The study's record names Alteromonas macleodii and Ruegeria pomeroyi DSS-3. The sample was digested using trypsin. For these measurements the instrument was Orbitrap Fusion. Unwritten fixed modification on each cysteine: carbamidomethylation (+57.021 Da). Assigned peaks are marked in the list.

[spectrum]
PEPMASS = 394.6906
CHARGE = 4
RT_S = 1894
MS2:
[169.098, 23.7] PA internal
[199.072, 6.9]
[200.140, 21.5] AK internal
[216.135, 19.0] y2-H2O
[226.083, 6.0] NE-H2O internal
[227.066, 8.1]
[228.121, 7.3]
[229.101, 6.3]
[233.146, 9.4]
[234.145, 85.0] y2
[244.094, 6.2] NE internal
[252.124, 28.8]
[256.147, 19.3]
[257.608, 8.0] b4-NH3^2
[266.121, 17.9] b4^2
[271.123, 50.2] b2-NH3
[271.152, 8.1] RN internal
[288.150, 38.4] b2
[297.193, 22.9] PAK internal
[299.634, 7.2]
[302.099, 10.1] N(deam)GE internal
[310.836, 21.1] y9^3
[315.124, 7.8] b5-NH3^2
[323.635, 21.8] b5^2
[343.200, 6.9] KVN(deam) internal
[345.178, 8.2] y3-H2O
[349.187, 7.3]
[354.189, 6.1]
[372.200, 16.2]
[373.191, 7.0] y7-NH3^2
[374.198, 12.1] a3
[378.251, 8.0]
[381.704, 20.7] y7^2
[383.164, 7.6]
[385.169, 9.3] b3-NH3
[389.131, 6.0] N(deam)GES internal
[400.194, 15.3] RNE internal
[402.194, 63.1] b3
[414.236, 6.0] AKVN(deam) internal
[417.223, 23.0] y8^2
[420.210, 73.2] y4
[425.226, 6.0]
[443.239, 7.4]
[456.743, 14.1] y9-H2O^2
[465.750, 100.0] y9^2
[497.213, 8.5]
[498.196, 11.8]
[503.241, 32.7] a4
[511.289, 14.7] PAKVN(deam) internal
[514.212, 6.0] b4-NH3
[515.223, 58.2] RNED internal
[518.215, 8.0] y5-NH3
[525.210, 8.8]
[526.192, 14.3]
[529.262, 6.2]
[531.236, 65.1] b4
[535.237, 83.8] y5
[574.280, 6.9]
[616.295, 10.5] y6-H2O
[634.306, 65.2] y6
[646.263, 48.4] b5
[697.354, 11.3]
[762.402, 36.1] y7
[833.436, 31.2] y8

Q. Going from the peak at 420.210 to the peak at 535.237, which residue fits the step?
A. The step is 115.027; asparagine (N) with deamidation has residue mass 115.027 and matches it.

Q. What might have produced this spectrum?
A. MRNEDPAKVN(deam)GESK (confidence 0.99)

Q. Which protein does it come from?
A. Uncharacterized protein (SPO3673a, V5V0L4, Ruegeria pomeroyi), residues 27 to 40.

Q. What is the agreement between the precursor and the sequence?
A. The calculated m/z is 394.6912, so the error is -1.6 ppm.

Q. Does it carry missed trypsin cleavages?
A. Missed cleavage count: 2; located after R2 and K8.

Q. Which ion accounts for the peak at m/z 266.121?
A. The annotation at m/z 266.121 is b4^2, which stands for the first 4 residues (MRNE), charge 2+.